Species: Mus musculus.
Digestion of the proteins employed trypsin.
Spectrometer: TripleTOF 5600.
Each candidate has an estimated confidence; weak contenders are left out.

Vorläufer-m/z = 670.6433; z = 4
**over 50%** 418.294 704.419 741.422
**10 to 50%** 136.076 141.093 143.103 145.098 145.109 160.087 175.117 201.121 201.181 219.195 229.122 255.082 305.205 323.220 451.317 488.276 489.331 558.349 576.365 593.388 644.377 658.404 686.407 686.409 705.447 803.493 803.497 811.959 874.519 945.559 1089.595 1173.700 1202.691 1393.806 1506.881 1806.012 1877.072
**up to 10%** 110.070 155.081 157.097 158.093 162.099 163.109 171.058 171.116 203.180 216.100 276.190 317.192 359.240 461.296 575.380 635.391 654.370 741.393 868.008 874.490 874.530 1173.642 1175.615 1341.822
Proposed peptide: (+304.21)-IASQVAALDLGYK(+304.21)PGVEAIR - very high, 99%
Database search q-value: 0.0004; Species: Mus musculus; Precursor neutral mass: 2678.544 Da; Order not fixed by the main ion series: L8-D9, G11-K13, G15-V16, A18-I19
Annotation: [(175.117, "y1"), (359.240, "y3"), (488.276, "y4"), (644.377, "y6"), (741.422, "y7"), (1393.806, "y10"), (1506.881, "y11"), (868.008, "y13(2+)"), (1806.012, "y14"), (1877.072, "y15"), (418.294, "b1"), (489.331, "b2"), (576.365, "b3"), (704.419, "b4"), (803.493, "b5"), (874.530, "b6"), (945.559, "b7"), (1173.700, "b9"), (158.093, "y1-17"), (558.349, "b3-18"), (686.409, "b4-18"), (155.081, "int PG"), (157.097, "int GV"), (136.076, "Imm-Y")]